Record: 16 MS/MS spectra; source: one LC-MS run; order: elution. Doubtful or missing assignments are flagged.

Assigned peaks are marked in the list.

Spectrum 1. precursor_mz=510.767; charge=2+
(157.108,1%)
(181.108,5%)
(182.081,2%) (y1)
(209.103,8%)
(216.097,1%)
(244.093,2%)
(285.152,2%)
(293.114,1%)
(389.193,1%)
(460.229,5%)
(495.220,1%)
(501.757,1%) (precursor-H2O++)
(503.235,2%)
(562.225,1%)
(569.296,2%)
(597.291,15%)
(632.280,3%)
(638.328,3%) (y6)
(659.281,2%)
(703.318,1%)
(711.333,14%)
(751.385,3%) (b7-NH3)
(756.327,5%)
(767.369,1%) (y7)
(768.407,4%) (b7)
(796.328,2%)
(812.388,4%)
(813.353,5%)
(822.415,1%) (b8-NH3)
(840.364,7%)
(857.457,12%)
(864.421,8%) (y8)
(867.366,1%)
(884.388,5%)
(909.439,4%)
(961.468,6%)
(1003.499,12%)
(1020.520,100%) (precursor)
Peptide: RPEASARAY - fairly confident, 90%
Modifications: none; Chemical formula: C43H69N15O14; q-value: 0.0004; Observed mass: 1019.519 Da; Order not fixed by the main ion series: A4-R7
Looks chimeric with: HAGPPHNEY, 2+, precursor 511.23. Ions: 209.103 -> b2, 460.229 -> b5, 562.225 -> y4, 597.291 -> b6, 659.281 -> y5, 711.333 -> b7, 756.327 -> y6, 813.353 -> y7, 884.388 -> y8

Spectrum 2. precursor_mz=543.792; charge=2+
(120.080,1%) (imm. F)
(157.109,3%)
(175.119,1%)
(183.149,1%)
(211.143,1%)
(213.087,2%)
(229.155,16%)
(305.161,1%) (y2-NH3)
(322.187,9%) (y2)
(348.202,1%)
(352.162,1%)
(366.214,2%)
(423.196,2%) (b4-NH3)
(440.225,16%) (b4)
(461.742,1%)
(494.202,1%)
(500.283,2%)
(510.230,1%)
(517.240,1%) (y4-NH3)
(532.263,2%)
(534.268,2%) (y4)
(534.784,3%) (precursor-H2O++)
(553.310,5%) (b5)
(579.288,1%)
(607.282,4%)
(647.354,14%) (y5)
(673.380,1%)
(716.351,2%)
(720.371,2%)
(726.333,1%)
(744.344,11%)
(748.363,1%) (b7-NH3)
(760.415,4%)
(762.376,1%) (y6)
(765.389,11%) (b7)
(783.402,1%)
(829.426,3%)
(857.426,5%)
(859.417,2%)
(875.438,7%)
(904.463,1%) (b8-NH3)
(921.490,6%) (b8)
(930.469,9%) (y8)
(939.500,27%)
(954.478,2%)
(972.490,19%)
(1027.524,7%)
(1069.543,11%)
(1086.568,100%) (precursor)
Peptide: RPADIPDRF - confident, 99%
Modifications: none; Chemical formula: C48H75N15O14; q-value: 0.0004; Observed mass: 1085.569 Da; Order not fixed by the main ion series: P2-A3, P6-D7

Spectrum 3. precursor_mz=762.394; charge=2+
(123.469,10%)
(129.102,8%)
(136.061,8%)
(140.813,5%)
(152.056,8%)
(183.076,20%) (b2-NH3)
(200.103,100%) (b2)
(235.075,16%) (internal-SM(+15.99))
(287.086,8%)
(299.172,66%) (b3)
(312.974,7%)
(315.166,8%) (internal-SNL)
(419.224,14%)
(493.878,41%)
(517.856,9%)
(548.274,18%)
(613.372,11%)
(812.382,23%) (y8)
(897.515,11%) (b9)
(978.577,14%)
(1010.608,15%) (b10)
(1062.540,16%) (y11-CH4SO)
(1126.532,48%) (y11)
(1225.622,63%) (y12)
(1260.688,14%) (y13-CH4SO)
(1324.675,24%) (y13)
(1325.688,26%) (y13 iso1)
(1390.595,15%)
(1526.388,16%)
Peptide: AQVVSNLKGISM(+15.99)SSS - fairly confident, 90%
Modifications: oxidation on M12; Chemical formula: C62H110N18O24S; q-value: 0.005; Observed mass: 1522.773 Da; Order not fixed by the main ion series: A1-Q2, S5-L7, K8-G9, S11-S15

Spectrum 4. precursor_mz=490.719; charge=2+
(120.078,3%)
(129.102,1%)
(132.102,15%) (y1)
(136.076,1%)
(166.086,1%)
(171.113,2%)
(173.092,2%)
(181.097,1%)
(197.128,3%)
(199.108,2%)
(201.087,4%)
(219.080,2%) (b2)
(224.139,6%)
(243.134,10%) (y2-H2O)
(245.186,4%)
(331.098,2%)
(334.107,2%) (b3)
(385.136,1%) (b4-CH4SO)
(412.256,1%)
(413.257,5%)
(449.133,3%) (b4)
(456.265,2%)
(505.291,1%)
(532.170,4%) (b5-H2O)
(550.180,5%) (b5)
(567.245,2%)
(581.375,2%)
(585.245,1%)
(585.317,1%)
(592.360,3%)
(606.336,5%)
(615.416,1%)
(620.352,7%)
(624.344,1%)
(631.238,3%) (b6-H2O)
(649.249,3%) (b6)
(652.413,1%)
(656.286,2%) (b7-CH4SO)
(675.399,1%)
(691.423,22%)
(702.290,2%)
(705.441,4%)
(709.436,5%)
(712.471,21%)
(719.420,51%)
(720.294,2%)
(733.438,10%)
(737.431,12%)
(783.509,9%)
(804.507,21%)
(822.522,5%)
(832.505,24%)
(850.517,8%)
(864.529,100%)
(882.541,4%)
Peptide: M(+15.99)ADDTVAEL - fairly confident, 90%
Modifications: oxidation on M1; Chemical formula: C39H65N9O18S; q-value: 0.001; Observed mass: 979.423 Da; Order not fixed by the main ion series: M1-A2, A7-E8

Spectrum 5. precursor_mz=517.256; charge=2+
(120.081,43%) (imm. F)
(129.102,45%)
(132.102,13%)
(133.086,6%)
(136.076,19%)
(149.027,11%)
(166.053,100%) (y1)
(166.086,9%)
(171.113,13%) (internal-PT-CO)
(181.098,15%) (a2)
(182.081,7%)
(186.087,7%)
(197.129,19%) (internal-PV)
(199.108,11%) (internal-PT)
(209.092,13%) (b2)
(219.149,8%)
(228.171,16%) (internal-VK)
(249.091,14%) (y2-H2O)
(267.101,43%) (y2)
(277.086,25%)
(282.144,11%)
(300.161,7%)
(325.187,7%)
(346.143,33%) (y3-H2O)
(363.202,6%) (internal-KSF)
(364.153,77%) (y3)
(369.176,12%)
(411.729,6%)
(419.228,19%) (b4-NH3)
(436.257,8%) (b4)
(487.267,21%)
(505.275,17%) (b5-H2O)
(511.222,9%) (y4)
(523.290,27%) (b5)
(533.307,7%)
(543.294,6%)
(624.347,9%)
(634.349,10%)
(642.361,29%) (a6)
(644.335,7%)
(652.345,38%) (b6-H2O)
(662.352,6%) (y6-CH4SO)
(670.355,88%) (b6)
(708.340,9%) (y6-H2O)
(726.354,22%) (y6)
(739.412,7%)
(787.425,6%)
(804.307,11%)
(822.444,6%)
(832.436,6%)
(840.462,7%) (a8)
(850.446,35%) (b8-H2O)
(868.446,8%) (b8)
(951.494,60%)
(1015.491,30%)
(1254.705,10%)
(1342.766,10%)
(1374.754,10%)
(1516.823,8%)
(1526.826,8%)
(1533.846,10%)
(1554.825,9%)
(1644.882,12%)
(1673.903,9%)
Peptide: (-17.03)-QPVKSFPTM(+15.99) - confident, 99%
Modifications: cyclisation to pyroglutamate on the N-terminus and oxidation on M9; Chemical formula: C47H72N10O14S; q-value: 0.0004; Observed mass: 1032.497 Da; Order not fixed by the main ion series: Q1-P2

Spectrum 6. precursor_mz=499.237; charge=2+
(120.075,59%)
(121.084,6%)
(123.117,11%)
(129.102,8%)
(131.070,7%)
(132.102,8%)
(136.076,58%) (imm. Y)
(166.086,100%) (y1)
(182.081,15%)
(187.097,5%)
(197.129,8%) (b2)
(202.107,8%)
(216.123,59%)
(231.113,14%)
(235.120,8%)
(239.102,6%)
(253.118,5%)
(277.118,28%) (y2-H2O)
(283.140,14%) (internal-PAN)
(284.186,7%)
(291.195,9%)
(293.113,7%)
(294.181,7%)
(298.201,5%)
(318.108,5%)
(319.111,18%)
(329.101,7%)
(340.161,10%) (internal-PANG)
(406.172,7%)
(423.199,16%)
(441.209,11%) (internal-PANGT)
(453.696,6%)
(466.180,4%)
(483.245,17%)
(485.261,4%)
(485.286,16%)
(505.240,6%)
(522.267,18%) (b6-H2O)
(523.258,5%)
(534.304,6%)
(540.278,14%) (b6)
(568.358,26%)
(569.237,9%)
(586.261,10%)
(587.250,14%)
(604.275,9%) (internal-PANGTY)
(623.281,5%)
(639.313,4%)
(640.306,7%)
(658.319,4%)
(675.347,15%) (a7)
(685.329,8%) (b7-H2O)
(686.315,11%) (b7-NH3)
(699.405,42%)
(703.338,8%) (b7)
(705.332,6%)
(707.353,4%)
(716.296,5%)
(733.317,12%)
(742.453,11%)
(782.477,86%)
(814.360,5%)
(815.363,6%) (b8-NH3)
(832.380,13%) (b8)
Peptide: VPANGTYEF - tentative, 55% / VPNTQYEF - tentative, 45%
The fragments do not clearly separate these candidates.
Observed mass: 996.459 Da

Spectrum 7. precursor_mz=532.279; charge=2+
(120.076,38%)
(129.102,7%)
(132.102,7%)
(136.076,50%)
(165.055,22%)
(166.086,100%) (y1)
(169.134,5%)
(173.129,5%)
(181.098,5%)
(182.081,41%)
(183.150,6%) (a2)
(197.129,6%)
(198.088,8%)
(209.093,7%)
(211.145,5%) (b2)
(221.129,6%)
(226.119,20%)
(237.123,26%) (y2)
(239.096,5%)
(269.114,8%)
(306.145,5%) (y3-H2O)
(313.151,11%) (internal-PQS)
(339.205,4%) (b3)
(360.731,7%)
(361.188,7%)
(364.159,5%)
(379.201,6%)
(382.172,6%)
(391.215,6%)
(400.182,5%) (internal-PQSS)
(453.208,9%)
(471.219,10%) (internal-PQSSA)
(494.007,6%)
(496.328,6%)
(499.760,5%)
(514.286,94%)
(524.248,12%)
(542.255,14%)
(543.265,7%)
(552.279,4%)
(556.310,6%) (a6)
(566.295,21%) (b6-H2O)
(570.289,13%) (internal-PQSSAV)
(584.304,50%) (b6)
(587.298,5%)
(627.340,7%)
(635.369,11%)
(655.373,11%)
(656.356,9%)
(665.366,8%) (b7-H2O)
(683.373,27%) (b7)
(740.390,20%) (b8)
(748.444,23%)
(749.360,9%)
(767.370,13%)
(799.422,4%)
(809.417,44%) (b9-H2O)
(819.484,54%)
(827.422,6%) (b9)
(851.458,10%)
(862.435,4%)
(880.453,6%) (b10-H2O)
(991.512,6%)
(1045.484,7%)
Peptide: LPQSSAVGSAF - confident, 99%
Modifications: none; Chemical formula: C47H74N12O16; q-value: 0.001; Observed mass: 1062.543 Da; Order not fixed by the main ion series: L1-P2, S4-A6

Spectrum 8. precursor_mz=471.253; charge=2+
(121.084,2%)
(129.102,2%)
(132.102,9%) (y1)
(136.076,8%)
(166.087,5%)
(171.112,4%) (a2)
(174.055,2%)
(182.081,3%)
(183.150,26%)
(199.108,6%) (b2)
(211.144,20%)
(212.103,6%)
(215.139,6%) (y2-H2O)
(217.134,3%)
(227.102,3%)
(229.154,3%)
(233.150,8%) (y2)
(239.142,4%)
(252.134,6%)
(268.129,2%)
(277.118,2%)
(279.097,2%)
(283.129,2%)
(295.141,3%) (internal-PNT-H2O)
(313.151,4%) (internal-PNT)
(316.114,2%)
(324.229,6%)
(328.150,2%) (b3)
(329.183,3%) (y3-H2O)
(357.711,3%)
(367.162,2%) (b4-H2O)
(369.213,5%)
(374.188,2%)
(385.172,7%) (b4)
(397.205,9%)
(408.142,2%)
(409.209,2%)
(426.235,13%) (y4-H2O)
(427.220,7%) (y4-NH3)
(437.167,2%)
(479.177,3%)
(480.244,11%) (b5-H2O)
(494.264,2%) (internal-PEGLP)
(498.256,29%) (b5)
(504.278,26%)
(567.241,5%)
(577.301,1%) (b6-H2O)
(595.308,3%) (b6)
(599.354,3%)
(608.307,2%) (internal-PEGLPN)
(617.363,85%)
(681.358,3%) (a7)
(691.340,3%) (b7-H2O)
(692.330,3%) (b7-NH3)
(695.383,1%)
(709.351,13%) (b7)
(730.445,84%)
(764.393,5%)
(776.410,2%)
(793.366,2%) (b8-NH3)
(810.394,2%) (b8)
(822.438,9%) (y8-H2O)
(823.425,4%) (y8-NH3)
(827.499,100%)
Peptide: TPEGLPNTL - confident, 99%
Modifications: none; Chemical formula: C41H68N10O15; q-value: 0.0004; Observed mass: 940.491 Da; Order not fixed by the main ion series: T1-P2

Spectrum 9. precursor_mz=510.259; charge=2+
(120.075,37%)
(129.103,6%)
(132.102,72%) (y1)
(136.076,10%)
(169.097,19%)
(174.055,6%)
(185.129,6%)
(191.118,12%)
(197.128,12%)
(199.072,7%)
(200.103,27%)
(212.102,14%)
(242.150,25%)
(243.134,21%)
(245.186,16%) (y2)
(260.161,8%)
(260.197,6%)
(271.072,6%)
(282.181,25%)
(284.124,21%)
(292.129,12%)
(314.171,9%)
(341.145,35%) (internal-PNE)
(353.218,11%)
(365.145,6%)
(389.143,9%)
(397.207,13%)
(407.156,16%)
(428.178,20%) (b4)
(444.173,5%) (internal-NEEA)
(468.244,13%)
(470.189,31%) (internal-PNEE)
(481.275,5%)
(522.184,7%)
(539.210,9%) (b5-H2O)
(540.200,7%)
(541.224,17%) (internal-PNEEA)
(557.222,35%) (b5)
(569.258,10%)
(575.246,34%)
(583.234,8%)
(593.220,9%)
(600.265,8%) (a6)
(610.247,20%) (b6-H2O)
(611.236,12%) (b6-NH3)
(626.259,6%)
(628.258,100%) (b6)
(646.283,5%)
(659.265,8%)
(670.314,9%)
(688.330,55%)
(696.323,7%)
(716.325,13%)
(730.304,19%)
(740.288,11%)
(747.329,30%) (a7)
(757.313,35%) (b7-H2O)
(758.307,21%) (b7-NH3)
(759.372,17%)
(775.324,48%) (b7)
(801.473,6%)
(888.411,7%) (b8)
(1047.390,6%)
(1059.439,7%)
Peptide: SPNEEAFIL - confident, 99%
Modifications: none; Chemical formula: C46H70N10O16; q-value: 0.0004; Observed mass: 1018.503 Da; Order not fixed by the main ion series: S1-E4

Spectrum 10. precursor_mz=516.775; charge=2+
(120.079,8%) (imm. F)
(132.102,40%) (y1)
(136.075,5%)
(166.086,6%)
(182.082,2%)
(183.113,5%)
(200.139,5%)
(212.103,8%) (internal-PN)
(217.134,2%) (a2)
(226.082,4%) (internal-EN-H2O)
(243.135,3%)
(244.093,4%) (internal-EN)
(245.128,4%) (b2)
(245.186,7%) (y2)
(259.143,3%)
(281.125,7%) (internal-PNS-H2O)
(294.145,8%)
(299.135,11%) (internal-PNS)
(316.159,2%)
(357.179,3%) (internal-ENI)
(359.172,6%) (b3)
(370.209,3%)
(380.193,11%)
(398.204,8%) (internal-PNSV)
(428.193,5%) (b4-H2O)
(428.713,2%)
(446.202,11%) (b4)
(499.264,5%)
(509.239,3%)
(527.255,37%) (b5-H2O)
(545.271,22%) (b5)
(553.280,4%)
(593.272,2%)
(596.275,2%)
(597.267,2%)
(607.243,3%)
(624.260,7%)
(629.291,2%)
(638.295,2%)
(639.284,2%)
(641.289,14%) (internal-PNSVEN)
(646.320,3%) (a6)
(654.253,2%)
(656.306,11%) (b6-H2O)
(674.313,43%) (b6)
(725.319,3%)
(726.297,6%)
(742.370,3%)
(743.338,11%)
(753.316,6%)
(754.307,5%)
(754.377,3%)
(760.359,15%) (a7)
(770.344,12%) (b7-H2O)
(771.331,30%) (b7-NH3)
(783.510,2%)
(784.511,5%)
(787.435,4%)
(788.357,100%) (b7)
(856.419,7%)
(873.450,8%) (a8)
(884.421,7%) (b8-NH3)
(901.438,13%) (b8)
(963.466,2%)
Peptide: FPNSVENIL - fairly confident, 95%
Modifications: none; Chemical formula: C47H73N11O15; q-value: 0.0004; Observed mass: 1031.535 Da; Order not fixed by the main ion series: F1-P2

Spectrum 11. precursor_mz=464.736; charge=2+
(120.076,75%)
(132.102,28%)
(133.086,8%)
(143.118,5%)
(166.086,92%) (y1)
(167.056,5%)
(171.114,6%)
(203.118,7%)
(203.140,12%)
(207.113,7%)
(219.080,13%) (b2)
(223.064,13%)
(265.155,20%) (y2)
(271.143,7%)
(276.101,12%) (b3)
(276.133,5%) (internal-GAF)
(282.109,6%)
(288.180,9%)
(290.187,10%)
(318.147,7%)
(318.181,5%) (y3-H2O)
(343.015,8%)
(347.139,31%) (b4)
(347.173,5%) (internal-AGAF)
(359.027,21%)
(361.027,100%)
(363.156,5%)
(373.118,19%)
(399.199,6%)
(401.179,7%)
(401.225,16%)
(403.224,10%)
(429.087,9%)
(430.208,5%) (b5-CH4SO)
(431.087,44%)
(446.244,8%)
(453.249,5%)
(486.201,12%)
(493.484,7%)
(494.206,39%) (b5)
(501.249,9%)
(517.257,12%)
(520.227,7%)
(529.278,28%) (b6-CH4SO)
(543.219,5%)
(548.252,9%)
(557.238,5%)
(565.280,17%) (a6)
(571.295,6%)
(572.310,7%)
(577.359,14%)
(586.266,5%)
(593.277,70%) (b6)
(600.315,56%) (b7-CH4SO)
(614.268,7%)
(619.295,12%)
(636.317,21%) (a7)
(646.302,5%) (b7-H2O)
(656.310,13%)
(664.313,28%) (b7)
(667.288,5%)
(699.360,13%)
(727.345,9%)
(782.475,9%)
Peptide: M(+15.99)AGAFVAVF - confident, 99%
Modifications: oxidation on M1; Chemical formula: C44H65N9O11S; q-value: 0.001; Observed mass: 927.457 Da; Order not fixed by the main ion series: M1-A2

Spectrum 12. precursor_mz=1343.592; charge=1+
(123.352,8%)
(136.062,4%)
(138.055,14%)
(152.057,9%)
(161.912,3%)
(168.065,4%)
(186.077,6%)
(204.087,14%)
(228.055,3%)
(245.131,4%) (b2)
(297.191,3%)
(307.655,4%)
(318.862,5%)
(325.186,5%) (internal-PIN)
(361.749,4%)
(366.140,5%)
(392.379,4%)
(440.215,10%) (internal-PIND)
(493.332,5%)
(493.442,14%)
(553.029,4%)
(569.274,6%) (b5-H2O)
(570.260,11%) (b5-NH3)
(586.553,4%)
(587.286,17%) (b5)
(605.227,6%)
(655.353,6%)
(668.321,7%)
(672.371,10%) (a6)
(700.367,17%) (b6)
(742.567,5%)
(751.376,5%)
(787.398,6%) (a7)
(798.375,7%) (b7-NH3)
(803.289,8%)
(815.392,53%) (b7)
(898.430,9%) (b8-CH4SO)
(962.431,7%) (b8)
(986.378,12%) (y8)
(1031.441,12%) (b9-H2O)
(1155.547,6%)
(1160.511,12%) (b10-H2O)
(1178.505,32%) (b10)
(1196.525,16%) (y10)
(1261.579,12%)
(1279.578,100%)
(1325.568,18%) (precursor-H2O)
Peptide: FPINDLDM(+15.99)SEF - confident, 99%
Modifications: oxidation on M8; Chemical formula: C60H86N12O21S; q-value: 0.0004; Observed mass: 1342.585 Da; Order not fixed by the main ion series: N4-D5, S9-E10

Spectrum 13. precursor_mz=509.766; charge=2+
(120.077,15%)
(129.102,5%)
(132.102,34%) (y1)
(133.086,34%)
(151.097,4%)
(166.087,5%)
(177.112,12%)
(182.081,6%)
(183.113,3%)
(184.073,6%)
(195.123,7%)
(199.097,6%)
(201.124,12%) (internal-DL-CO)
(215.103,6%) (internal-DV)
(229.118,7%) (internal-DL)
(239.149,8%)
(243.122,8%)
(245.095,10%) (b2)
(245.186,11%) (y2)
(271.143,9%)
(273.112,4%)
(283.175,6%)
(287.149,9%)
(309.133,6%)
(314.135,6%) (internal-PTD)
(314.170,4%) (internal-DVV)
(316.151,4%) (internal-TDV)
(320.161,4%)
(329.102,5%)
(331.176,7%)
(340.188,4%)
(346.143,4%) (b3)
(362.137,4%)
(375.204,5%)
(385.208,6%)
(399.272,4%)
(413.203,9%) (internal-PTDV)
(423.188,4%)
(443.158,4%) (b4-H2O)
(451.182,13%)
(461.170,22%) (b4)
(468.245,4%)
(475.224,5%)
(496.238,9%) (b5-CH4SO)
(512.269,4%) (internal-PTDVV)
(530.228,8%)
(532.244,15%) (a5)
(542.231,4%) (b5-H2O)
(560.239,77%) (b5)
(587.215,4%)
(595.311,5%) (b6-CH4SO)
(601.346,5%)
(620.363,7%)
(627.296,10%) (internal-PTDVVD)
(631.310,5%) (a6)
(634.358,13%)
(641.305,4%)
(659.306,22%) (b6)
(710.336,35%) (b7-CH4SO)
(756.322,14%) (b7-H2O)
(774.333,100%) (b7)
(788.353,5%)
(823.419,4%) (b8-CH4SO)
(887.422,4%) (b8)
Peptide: M(+15.99)PTDVVDLL - confident, 99%
Modifications: oxidation on M1; Chemical formula: C44H75N9O16S; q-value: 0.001; Observed mass: 1017.517 Da; Order not fixed by the main ion series: M1-P2

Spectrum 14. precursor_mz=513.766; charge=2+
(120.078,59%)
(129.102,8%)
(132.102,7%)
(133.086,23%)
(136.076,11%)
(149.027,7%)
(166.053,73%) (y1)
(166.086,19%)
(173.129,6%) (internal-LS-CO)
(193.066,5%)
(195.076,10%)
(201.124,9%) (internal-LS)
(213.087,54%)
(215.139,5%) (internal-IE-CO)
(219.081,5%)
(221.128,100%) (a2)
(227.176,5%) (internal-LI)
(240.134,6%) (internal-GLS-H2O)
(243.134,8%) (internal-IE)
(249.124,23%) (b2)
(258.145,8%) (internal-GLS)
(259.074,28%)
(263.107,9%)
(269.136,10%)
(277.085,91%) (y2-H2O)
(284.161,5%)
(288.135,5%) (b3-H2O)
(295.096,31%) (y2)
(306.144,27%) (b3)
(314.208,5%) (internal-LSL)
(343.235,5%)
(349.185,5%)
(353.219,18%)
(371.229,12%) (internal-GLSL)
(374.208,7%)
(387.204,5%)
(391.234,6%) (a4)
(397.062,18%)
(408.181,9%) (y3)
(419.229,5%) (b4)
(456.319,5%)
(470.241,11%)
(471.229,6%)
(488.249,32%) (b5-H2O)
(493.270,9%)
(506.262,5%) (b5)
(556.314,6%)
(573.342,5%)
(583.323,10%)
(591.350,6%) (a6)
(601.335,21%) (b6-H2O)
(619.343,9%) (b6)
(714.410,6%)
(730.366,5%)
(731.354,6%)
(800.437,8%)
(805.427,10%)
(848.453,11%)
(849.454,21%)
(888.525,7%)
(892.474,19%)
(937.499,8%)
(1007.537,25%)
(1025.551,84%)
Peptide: TFGLSLIEM(+15.99) - confident, 99%
Modifications: oxidation on M9; Chemical formula: C46H75N9O15S; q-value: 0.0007; Observed mass: 1025.517 Da; Order not fixed by the main ion series: T1-F2

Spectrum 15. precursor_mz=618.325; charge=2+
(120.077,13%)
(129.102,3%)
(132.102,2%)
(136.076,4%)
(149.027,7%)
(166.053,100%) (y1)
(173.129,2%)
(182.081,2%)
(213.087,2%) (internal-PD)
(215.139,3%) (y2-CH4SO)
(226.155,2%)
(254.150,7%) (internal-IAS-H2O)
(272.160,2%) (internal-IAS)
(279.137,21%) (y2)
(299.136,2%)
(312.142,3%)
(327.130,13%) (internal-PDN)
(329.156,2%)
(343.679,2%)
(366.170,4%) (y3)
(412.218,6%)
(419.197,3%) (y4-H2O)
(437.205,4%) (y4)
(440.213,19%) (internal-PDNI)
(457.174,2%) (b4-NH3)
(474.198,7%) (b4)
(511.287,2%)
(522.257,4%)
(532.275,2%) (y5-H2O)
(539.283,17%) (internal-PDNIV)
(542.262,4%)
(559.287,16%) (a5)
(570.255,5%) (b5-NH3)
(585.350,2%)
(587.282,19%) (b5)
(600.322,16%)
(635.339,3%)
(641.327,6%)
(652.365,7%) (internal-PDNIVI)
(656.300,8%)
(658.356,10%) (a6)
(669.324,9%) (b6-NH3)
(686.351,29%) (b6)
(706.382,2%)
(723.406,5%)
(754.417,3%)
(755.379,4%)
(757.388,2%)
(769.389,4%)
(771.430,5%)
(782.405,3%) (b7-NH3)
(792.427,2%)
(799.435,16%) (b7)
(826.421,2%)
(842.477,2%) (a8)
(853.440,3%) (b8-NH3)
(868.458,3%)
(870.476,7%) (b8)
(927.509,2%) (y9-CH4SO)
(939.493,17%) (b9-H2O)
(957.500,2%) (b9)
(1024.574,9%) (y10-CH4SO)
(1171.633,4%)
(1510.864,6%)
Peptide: FPDNIVIASIM(+15.99) - confident, 99%
Modifications: oxidation on M11; Chemical formula: C56H90N12O17S; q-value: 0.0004; Observed mass: 1234.635 Da; Order not fixed by the main ion series: F1-N4

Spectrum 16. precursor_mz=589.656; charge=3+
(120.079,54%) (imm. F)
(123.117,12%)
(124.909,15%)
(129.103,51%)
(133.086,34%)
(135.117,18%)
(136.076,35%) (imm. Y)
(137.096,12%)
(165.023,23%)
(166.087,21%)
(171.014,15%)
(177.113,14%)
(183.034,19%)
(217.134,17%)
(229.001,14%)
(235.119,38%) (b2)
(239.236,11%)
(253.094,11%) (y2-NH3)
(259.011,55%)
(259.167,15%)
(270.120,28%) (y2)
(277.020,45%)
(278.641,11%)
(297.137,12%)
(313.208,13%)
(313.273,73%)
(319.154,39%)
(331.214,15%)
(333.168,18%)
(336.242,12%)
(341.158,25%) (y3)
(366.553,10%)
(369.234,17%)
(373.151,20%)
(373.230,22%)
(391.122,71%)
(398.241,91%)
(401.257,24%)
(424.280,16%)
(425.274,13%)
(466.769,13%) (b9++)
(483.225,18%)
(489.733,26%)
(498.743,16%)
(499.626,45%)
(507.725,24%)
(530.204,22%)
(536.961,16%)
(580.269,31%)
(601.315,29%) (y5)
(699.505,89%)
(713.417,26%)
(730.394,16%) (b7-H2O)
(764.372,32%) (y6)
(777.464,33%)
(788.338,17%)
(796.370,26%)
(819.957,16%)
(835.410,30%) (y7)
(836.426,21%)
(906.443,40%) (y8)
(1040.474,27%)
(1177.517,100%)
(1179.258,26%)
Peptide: HPKDAKALAAYLFAHN - fairly confident, 90%
Modifications: none; Chemical formula: C82H123N23O21; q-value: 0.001; Observed mass: 1765.946 Da; Order not fixed by the main ion series: H1-P2, K3-L8, L12-F13, H15-N16

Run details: Organism of origin: Homo sapiens. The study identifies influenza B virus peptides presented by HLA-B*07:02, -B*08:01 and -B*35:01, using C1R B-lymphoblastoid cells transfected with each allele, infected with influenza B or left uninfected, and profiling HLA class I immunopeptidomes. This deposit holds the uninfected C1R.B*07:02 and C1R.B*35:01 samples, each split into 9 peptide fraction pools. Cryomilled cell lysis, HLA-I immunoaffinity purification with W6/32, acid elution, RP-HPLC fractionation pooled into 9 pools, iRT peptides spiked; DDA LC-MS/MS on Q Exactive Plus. Sample details: strain: C1R.B*35:01; material: B-lymphoblastoid cells; genotype: transfected with HLA-B*35:01; treatment: uninfected; extract: HLA class I peptides immunopurified with W6/32 antibody; fraction: pool 6. Take into account that no protease digestion was applied to these peptides.